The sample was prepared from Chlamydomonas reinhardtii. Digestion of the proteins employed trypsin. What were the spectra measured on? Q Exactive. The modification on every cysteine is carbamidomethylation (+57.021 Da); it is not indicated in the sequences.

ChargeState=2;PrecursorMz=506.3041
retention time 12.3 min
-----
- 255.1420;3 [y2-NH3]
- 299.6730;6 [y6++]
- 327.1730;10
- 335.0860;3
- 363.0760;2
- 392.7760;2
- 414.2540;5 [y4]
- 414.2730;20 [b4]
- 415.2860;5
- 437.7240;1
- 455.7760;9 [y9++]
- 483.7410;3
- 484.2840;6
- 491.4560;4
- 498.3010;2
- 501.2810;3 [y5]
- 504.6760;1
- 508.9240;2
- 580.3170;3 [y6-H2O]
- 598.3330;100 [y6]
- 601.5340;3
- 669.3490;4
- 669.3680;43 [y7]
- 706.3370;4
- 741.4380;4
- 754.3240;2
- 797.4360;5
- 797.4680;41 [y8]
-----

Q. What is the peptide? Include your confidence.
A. TLKAPSAAPR (confidence 99%)

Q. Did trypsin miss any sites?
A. 1, after K3.

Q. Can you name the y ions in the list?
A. y4, y5, y6, y7, y8 and y9.